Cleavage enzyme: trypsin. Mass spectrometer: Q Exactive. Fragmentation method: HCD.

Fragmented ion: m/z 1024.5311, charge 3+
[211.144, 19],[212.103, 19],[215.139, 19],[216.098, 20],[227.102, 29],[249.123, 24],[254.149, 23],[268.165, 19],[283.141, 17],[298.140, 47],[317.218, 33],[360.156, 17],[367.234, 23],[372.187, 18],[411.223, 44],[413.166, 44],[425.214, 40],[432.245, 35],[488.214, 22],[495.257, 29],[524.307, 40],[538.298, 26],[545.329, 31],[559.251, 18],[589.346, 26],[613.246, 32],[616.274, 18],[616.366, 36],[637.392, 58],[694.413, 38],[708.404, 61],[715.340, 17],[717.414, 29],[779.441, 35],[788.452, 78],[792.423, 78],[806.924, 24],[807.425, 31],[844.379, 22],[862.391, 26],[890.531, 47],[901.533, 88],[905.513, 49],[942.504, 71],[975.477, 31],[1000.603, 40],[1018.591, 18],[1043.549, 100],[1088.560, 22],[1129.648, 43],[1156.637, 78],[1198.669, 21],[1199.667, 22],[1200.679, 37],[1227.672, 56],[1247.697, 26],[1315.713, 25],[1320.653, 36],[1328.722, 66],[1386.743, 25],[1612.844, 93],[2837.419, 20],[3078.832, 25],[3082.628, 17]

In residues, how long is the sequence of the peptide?
A total of 30 residues.

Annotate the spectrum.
[(249.123, "a2"), (298.140, "internal PEA"), (317.218, "y3"), (360.156, "b3-H2O"), (372.187, "internal GVNT"), (413.166, "internal PEAD"), (432.245, "y4"), (488.214, "b4-H2O"), (545.329, "y5"), (559.251, "b5-H2O"), (613.246, "internal PEADAE"), (616.274, "b6-H2O"), (616.366, "y6"), (715.340, "b7-H2O"), (717.414, "y7"), (788.452, "y8"), (806.924, "y16^2"), (807.425, "y16^2 isotope"), (844.379, "b8-H2O"), (862.391, "b8"), (901.533, "y9"), (975.477, "b9"), (1000.603, "y10"), (1088.560, "b10"), (1129.648, "y11"), (1200.679, "y12"), (1315.713, "y13"), (1386.743, "y14"), (1612.844, "y16")]

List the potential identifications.
EFTQAGVEIIGVNTPEADAEVIATAIDAVK 0.99